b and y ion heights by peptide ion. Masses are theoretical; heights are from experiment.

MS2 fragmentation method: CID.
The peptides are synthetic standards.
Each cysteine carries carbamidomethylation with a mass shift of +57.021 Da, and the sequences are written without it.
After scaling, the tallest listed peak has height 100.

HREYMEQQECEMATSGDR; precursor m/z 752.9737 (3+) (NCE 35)
290.1459:6.0 "y2"
294.1673:9.0 "b2"
303.6457:2.0 "y6^2"
347.1674:12.0 "y3"
359.1605:4.0 "b5^2"
369.1660:4.0 "y7^2"
423.2099:13.0 "b3"
433.6873:1.0 "y8^2"
434.1994:35.0 "y4"
487.7111:28.0 "b7^2"
513.7026:7.0 "y9^2"
535.2471:72.0 "y5"
551.7404:40.0 "b8^2"
578.2239:4.0 "y10^2"
586.2732:15.0 "b4"
606.2842:82.0 "y6"
616.2617:81.0 "b9^2"
642.2532:8.0 "y11^2"
696.2770:63.0 "b10^2"
706.2825:11.0 "y12^2"
717.3137:31.0 "b5"
737.3246:62.0 "y7"
760.7983:26.0 "b11^2"
826.3185:85.0 "b12^2"
836.3240:5.0 "y14^2"
846.3563:37.0 "b6"
861.8371:100.0 "b13^2"
866.3672:45.0 "y8"
912.3609:31.0 "b14^2"
917.8557:3.0 "y15^2"
955.8770:19.0 "b15^2"
974.4149:31.0 "b7"
982.3770:4.0 "y16^2"
984.3877:3.0 "b16^2"
1026.3979:65.0 "y9"
1041.9011:29.0 "b17^2"
1060.4275:13.0 "y17^2"
1102.4735:19.0 "b8"
1155.4406:28.0 "y10"
1231.5160:12.0 "b9"
1283.4990:10.0 "y11"
1411.5576:2.0 "y12"

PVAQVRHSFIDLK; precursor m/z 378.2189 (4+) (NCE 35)
147.1128:2.0 "y1"
197.1284:1.0 "b2"
260.1969:23.0 "y2"
326.2005:2.0 "b6^2"
341.5225:3.0 "b9^3"
372.2171:5.0 "y9^3"
394.7299:3.0 "b7^2"
417.5595:100.0 "b11^3"
438.2459:6.0 "b8^2"
471.6051:3.0 "y12^3"
488.3079:5.0 "y4"
511.7802:6.0 "b9^2"
568.3222:1.0 "b10^2"
625.8356:3.0 "b11^2"

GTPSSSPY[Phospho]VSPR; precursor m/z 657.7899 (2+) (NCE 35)
343.1612:1.0 "b4"
359.2037:4.0 "y3"
430.1932:2.0 "b5"
517.2253:3.0 "b6"
578.7554:100.0 "y10^2"
798.3546:17.0 "y6"
885.3866:11.0 "y7"
956.3761:2.0 "b9"
972.4186:3.0 "y8"
1059.4507:1.0 "y9"
1156.5034:1.0 "y10"